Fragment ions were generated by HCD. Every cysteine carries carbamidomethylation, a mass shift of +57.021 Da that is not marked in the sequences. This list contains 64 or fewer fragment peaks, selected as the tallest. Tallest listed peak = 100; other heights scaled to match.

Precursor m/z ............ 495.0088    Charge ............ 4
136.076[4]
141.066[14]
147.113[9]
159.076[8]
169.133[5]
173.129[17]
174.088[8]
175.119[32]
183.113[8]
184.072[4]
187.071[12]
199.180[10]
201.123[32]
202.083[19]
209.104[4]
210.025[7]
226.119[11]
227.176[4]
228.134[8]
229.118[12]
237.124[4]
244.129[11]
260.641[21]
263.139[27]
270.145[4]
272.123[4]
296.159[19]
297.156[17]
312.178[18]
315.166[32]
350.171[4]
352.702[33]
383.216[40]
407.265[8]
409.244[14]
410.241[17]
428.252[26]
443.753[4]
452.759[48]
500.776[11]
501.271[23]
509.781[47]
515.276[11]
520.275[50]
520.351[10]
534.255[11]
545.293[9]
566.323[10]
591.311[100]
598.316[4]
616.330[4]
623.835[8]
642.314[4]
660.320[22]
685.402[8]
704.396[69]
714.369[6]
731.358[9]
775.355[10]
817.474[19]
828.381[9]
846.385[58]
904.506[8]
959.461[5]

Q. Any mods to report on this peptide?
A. The answer is no.

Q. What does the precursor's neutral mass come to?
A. (m/z − 1.00728) × 4 = 1976.006 Da.

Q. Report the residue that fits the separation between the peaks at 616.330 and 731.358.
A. Here the gap is 115.028, a match for aspartate (D) with its residue mass of 115.027.

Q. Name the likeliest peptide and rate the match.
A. ADKLSTDDLNSLIAHAHR
Confidence in the match: confident

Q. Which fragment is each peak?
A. a2 = 159.08; internal LS-CO = 173.13; internal NS-CO = 174.09; y1 = 175.12; internal LS-H2O = 183.11; internal NS-H2O = 184.07; b2 = 187.07; internal LI-CO = 199.18; internal LS = 201.12; internal NS = 202.08; internal AH = 209.10; internal LI = 227.18; internal LN = 228.13; internal DL = 229.12; internal DK = 244.13; y4++ = 260.64; y5++ = 296.16; b3-H2O = 297.16; y2 = 312.18; b3 = 315.17; y6++ = 352.70; y3 = 383.22; y7++ = 409.24; b4-H2O = 410.24; b4 = 428.25; y8-H2O++ = 443.75; y8++ = 452.76; y9-H2O++ = 500.78; y9-NH3++ = 501.27; y9++ = 509.78; y4 = 520.28; y10++ = 566.32; y5 = 591.31; b6-H2O = 598.32; b6 = 616.33; y11++ = 623.84; y6 = 704.40; b7 = 731.36; y7 = 817.47; b8-H2O = 828.38; b8 = 846.39; y8 = 904.51; b9 = 959.46

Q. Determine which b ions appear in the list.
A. b2, b3, b4, b6, b7, b8 and b9.

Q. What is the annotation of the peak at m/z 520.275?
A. At m/z 520.275 the ion is y4, which denotes the last 4 residues (HAHR), charge 1+.